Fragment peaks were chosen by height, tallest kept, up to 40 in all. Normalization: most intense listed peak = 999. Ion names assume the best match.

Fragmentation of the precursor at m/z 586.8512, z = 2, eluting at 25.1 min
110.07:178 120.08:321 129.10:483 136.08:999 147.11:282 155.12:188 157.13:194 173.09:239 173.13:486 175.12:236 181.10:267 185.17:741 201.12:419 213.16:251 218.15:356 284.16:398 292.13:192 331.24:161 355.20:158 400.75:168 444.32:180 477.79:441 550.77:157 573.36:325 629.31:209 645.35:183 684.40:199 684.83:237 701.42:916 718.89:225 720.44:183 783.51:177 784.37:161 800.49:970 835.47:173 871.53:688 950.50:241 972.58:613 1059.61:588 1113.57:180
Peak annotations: 147.11 is y1 +K, 218.15 is y2 +A, 331.24 is y3 +I, 444.32 is y4 +L, 573.36 is y5 +E, 701.42 is y6 +Q, 800.49 is y7 +V, 400.75 is y7++, 871.53 is y8 +A, 972.58 is y9 +T, 1059.61 is y10 +S, 201.12 is b2 +LS, 129.10 is y1-H2O, 684.40 is y6-NH3, 477.79 is y9-H2O++, 284.16 is b3-H2O, 355.20 is b4-H2O, 173.13 is a2, 173.09 is internal TA
Putative IDs: {"LSTAVQELIAK": "99%"}
Elemental formula: C52H93N13O17 | Calculated mass: 1171.6812 Da | Explained intensity: 59% | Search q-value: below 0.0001 | From protein: Pyridoxal 5'-phosphate synthase (DEACI_2119, A0A8S0X1T7)
Probably co-isolated: LVYQGSYDDAFNKLK (3+), giving 213.16 is b2, 720.44 is y6, 835.47 is y7, 950.50 is y8, 1113.57 is y9

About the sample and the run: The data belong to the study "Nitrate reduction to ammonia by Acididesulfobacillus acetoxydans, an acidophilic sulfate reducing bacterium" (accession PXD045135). The sample originates from Acididesulfobacillus acetoxydans. Sample details: strain: DSM 29876; material: cells; medium: anoxic basal medium with glycerol and yeast extract; time: mid-exponential phase; treatment: nitrate as electron acceptor (20 mM nitrate). Enzyme used for proteolysis: trypsin. Fragment spectra were generated by HCD and measured on Orbitrap Exploris 480.